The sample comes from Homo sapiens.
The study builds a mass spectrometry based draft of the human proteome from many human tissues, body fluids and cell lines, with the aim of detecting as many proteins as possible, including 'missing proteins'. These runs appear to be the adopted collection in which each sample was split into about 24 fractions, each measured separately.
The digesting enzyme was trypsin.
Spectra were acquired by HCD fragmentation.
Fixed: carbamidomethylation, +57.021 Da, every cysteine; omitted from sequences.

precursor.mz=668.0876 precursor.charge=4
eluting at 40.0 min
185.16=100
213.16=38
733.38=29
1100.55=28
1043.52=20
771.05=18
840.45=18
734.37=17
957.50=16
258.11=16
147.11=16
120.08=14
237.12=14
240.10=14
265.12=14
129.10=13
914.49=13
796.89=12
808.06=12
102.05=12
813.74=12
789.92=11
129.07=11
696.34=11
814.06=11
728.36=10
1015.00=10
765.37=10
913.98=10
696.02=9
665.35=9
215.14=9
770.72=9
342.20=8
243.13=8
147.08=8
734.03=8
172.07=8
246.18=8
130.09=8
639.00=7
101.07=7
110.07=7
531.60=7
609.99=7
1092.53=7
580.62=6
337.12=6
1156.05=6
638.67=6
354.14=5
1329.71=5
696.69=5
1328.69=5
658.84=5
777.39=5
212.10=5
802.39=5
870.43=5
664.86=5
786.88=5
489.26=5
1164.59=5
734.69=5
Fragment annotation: immonium Q = 101.07, immonium E = 102.05, immonium H = 110.07, immonium F = 120.08, y1-18 = 129.10, y1-17 = 130.09, y1 = 147.11, internal NG = 172.07, a2 = 185.16, b2 = 213.16, internal TI = 215.14, internal EQ-18 = 240.10, internal IE = 243.13, y2 = 246.18, internal EQ = 258.11, b3 = 342.20, y12^3 = 489.26, y16^3 = 638.67, y16^3 M+1 = 639.00, y11^2 = 664.86, y18^3 = 696.02, y12^2 = 733.38, y19^3 = 734.03, y19^3 M+1 = 734.37, y13^2 = 789.92, y14^2 = 840.45, y15^2 = 913.98, y15^2 M+1 = 914.49, y16^2 = 957.50, y17^2 = 1015.00, y18^2 = 1043.52, y19^2 = 1100.55, y20-17^2 = 1156.05, y20^2 = 1164.59, y11 = 1328.69
Proposed peptides:
* VIEQNGDSFTIHTNSSLRNYFVK (99%)
Mods: none | Formula: C118H181N33O38 | Theoretical neutral mass: 2668.3245 Da | Mass error: -1.2 ppm | Intensity explained: 68% | Organism: Homo sapiens | Observed mass: 2668.321 Da | Order taken from the database: V1-I2, T13-F21